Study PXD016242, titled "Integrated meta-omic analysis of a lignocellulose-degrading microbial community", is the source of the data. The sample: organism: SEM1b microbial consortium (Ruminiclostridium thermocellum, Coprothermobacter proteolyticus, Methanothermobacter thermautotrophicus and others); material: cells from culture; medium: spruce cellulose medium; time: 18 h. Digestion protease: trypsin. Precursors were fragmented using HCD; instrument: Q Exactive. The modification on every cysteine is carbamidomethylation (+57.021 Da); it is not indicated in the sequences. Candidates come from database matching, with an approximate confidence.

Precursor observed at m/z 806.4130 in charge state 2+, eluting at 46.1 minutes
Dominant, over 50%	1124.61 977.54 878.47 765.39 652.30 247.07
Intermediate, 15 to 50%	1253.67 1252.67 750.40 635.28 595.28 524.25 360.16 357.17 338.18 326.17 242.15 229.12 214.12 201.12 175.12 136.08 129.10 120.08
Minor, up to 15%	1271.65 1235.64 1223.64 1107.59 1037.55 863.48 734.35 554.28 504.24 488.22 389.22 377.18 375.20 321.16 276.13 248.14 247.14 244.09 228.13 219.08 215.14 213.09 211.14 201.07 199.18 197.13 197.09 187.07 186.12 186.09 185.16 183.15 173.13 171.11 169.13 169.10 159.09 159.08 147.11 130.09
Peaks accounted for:
mz,ion
175.12,y1 +R
338.18,y2 +Y
524.25,y4 +GE
595.28,y5 +A
652.30,y6 +G
765.39,y7 +L
878.47,y8 +L
977.54,y9 +V
1124.61,y10 +F
1252.67,y11 +Q
247.07,b2 +MD
360.16,b3 +I
488.22,b4 +Q
635.28,b5 +F
734.35,b6 +V
321.16,y2-17
1235.64,y11-17
219.08,a2
159.08,internal-GE-28
171.11,internal-LG
186.09,internal-GAG
187.07,internal-GE
201.12,internal-DI-28
229.12,internal-DI
242.15,internal-IQ
247.14,internal-FV
248.14,internal-QF-28
276.13,internal-QF
357.17,internal-DIQ
375.20,internal-QFV
389.22,internal-IQF
504.24,internal-DIQF
120.08,imm F
136.08,imm Y
1253.67,y11 isotope
Call: MDIQFVLLGAGEYR
Confidence in the match: very high
Modified residues: none | Mass error: -0.8 ppm | Cleavages seen: 11 of 13 | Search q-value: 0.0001 | Protein match: Glycogen synthase (glgA, A3DC42) | Protein positions: 324-337 | Measured neutral mass: 1610.811 Da | Order not shown by the fragments: M1-D2, G11-E12